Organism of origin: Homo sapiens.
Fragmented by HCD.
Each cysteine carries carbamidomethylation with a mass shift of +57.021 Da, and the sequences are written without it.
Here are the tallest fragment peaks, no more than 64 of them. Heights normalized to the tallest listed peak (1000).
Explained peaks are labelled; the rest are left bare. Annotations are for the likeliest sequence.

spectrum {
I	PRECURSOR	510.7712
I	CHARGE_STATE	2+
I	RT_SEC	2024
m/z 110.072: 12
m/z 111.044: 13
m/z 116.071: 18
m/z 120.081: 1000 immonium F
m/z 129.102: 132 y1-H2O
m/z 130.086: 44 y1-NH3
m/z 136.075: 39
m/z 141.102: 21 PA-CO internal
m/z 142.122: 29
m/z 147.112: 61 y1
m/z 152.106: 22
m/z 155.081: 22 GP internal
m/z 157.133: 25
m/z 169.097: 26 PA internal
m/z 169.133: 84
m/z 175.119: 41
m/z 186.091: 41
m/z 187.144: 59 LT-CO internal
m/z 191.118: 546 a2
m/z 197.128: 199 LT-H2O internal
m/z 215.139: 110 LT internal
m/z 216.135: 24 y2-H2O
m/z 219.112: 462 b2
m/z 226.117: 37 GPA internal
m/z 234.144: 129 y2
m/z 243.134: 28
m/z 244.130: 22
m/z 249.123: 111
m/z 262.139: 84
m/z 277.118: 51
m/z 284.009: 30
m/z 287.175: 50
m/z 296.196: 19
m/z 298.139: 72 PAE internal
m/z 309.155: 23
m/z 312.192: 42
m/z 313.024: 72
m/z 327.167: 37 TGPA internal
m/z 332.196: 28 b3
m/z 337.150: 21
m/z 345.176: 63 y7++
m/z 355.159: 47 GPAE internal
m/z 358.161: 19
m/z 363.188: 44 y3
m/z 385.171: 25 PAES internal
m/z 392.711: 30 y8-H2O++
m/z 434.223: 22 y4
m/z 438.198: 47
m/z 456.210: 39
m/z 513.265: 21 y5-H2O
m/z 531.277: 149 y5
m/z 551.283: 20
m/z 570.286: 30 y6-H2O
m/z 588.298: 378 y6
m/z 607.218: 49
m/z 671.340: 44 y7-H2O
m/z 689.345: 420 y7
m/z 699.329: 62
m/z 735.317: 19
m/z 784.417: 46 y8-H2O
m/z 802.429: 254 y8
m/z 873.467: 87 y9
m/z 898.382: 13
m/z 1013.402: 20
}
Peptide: FALTGPAESK (confident, 99%)
Theoretical neutral mass: 1019.5288 Da | Cleavages seen: 9 of 9 | From protein: Guanine nucleotide-binding protein G(z) subunit alpha (GNAZ, P19086) | Location: 108-117 | Protein's organism: Homo sapiens | Stretches of unproven order: none